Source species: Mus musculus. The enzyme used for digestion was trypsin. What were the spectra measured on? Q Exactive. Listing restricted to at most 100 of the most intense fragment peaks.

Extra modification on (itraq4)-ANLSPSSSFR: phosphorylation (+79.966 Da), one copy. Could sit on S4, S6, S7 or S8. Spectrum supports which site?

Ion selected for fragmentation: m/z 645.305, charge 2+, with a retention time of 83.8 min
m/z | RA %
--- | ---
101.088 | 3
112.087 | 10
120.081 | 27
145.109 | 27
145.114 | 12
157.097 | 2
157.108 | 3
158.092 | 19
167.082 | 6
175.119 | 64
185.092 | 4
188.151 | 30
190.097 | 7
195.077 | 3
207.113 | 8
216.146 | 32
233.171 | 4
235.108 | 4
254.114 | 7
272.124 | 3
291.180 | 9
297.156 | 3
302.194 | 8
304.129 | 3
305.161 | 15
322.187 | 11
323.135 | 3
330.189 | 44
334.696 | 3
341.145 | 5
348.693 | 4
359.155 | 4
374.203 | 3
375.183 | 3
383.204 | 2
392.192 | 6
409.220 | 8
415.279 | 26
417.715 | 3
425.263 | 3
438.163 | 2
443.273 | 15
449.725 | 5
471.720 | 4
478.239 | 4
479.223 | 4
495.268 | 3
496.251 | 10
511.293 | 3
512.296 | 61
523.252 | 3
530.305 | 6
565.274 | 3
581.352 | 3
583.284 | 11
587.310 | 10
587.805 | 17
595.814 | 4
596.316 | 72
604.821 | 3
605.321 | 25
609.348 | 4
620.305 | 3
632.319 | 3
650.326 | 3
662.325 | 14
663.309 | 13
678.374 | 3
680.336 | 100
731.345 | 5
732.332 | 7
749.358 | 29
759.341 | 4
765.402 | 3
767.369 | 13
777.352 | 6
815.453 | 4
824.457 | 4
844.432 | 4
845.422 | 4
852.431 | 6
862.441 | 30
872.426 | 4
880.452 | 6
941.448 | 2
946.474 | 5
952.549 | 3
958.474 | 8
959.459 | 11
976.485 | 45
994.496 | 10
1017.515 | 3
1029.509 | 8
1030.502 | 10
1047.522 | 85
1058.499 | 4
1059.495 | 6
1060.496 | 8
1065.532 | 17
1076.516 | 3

The site is S4, and the peptide is written (itraq4)-ANLS(ph)PSSSFR. The signal assigned to y5 at 583.284 and y6 at 680.336 is compatible with S4 and not with S6. Fits S4, not S7: y4 at 496.251, y5 at 583.284 and y6 at 680.336. Checked against y4 at 496.251, y5 at 583.284 and y6 at 680.336: S4 fits, no fit for S8.

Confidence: very strong, 99%
Ion assignments: 112.087 imm. R-NH3, 120.081 imm. F, 145.109 whole tag, 157.097 internal PS-CO, 157.108 y1-H2O, 158.092 y1-NH3, 167.082 internal PS-H2O, 175.119 y1, 185.092 internal PS, 188.151 a1, 207.113 internal SF-CO, 216.146 b1, 235.108 internal SF, 254.114 internal PSS-H2O, 272.124 internal PSS, 302.194 a2, 305.161 y2-NH3, 322.187 y2, 330.189 b2, 359.155 internal PSSS, 375.183 y7-H3PO4++, 392.192 y3-NH3, 409.220 y3, 415.279 a3, 425.263 b3-H2O, 443.273 b3, 478.239 y4-H2O, 479.223 y4-NH3, 496.251 y4, 512.296 b4-H3PO4, 565.274 y5-H2O, 583.284 y5, 596.316 parent-H3PO4++, 609.348 b5-H3PO4, 662.325 y6-H2O, 663.309 y6-NH3, 680.336 y6, 749.358 y7-H3PO4, 862.441 y8-H3PO4, 976.485 y9-H3PO4, 1017.515 b9-H3PO4